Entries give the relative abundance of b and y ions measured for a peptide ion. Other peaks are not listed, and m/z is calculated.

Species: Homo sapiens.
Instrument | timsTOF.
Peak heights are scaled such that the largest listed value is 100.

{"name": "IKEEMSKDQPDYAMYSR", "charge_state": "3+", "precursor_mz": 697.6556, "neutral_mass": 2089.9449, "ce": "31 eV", "peaks": [[242.186, 45, "b2"], [425.214, 33, "y3"], [500.271, 90, "b4"], [501.721, 63, "y8²⁺"], [627.292, 31, "y5"], [631.312, 42, "b5"], [687.311, 100, "y11²⁺"], [730.827, 80, "y12²⁺"], [796.348, 61, "y13²⁺"], [860.869, 31, "y14²⁺"], [905.382, 41, "y7"], [925.390, 58, "y15²⁺"], [1002.435, 74, "y8"], [1089.525, 53, "b9"], [1130.494, 59, "y9"]]}

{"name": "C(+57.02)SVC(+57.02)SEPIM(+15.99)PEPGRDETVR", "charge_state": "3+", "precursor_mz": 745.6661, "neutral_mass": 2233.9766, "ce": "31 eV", "peaks": [[248.070, 46, "b2"], [347.138, 79, "b3"], [375.235, 31, "y3"], [465.244, 67, "y8²⁺"], [507.169, 61, "b4"], [578.291, 100, "y10²⁺"], [594.201, 27, "b5"], [651.809, 48, "y11²⁺"], [708.351, 27, "y12²⁺"], [723.244, 17, "b6"], [756.877, 50, "y13²⁺"], [821.399, 44, "y14²⁺"], [864.915, 35, "y15²⁺"], [944.930, 79, "y16²⁺"], [994.464, 73, "y17²⁺"], [1037.980, 51, "y18²⁺"]]}

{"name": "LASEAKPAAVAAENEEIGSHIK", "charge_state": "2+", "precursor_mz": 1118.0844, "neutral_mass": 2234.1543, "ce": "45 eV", "peaks": [[397.256, 38, "y3"], [472.240, 43, "b5"], [541.309, 77, "y5"], [600.335, 37, "b6"], [654.393, 100, "y6"], [1080.605, 30, "b12"], [1226.601, 28, "y11"]]}

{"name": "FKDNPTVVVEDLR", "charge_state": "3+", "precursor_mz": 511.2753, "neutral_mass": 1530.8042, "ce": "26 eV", "peaks": [[288.203, 22, "y2"], [352.174, 27, "b6²⁺"], [401.708, 27, "b7²⁺"], [415.243, 29, "y7²⁺"], [505.241, 14, "b4"], [532.273, 19, "y4"], [602.293, 17, "b5"], [631.341, 100, "y5"], [703.341, 27, "b6"], [730.409, 39, "y6"], [802.409, 12, "b7"], [829.478, 23, "y7"], [901.478, 43, "b8"], [930.525, 18, "y8"], [1000.546, 18, "b9"]]}

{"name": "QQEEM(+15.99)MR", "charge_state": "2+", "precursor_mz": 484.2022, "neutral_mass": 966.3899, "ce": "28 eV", "peaks": [[306.159, 100, "y2"], [453.195, 60, "y3"], [582.237, 70, "y4"], [711.280, 63, "y5"], [839.339, 31, "y6"]]}

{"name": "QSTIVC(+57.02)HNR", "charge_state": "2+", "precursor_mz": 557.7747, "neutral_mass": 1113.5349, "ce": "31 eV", "peaks": [[317.146, 23, "b3"], [426.221, 29, "y3"], [586.251, 100, "y4"], [685.320, 41, "y5"], [798.404, 82, "y6"], [899.452, 42, "y7"], [986.484, 36, "y8"]]}

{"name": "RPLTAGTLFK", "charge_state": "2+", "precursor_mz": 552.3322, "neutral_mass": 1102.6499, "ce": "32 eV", "peaks": [[294.181, 21, "y2"], [367.245, 12, "b3"], [407.265, 12, "y3"], [468.293, 11, "b4"], [508.313, 6, "y4"], [539.330, 12, "b5"], [565.334, 14, "y5"], [596.352, 30, "b6"], [636.372, 13, "y6"], [697.399, 100, "b7"], [737.419, 11, "y7"], [810.483, 97, "b8"], [947.556, 10, "y9"], [957.552, 46, "b9"]]}

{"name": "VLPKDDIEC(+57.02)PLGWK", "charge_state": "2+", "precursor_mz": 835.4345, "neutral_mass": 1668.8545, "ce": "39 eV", "peaks": [[600.350, 69, "y5"], [760.381, 83, "y6"], [889.424, 74, "y7"], [1002.508, 100, "y8"], [1070.519, 86, "b9"], [1117.535, 92, "y9"], [1232.562, 30, "y10"], [1360.657, 76, "y11"], [1457.709, 68, "y12"]]}

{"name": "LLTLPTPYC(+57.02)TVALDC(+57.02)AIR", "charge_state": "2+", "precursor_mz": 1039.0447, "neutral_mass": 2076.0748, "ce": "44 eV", "peaks": [[328.223, 100, "b3"], [441.307, 72, "b4"], [519.271, 26, "y4"], [538.360, 19, "b5"], [634.298, 43, "y5"], [639.408, 52, "b6"], [747.382, 29, "y6"], [818.419, 29, "y7"], [917.487, 40, "y8"], [1018.535, 21, "y9"], [1178.566, 19, "y10"], [1330.708, 48, "b12"], [1341.629, 22, "y11"], [1438.682, 20, "y12"], [1539.729, 17, "y13"], [1636.782, 39, "y14"]]}

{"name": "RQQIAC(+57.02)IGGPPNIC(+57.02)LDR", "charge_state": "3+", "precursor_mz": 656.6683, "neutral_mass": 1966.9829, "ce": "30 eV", "peaks": [[299.177, 58, "b5²⁺"], [413.226, 57, "b3"], [492.750, 86, "y8²⁺"], [492.756, 75, "b9²⁺"], [526.310, 41, "b4"], [563.261, 36, "y4"], [597.347, 33, "b5"], [606.314, 100, "y11²⁺"], [676.345, 34, "y5"], [757.377, 44, "b6"], [870.461, 54, "b7"], [887.440, 28, "y7"], [927.483, 28, "b8"], [984.493, 20, "y8"], [984.504, 38, "b9"], [1041.515, 39, "y9"], [1098.536, 28, "y10"], [1211.620, 38, "y11"]]}

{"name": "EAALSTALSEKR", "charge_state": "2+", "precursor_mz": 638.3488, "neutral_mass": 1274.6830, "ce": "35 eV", "peaks": [[272.124, 54, "b3"], [303.214, 30, "y2"], [432.257, 39, "y3"], [472.240, 56, "b5"], [519.289, 54, "y4"], [632.373, 56, "y5"], [644.325, 38, "b7"], [703.410, 60, "y6"], [804.457, 65, "y7"], [844.441, 43, "b9"], [891.489, 100, "y8"], [1004.573, 54, "y9"], [1075.611, 45, "y10"], [1146.648, 21, "y11"]]}

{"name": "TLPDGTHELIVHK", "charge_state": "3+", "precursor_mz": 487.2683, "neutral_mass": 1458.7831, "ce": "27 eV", "peaks": [[284.172, 9, "y2"], [383.240, 18, "y3"], [438.259, 13, "y7²⁺"], [488.782, 27, "y8²⁺"], [496.324, 14, "y4"], [517.293, 18, "y9²⁺"], [574.807, 19, "y10²⁺"], [609.408, 20, "y5"], [623.333, 100, "y11²⁺"], [679.875, 19, "y12²⁺"], [722.347, 17, "b7"], [738.451, 17, "y6"], [875.510, 9, "y7"], [964.473, 16, "b9"], [976.557, 14, "y8"], [1033.579, 11, "y9"], [1148.606, 13, "y10"]]}

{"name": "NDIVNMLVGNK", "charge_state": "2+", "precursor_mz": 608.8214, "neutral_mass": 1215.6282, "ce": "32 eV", "peaks": [[230.077, 57, "b2"], [261.156, 32, "y2"], [318.177, 33, "y3"], [343.161, 37, "b3"], [417.246, 41, "y4"], [442.230, 25, "b4"], [530.330, 55, "y5"], [661.370, 52, "y6"], [775.413, 68, "y7"], [800.397, 50, "b7"], [874.482, 57, "y8"], [987.566, 100, "y9"], [1102.593, 21, "y10"]]}

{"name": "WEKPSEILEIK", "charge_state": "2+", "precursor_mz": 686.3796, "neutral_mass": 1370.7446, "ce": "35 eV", "peaks": [[316.129, 100, "b2"], [444.224, 50, "b3"], [502.324, 49, "y4"], [541.277, 17, "b4"], [615.408, 27, "y5"], [757.352, 33, "b6"], [831.482, 33, "y7"], [870.436, 29, "b7"], [928.535, 96, "y8"], [983.520, 52, "b8"], [1056.630, 16, "y9"], [1112.562, 33, "b9"], [1185.672, 29, "y10"], [1225.646, 17, "b10"]]}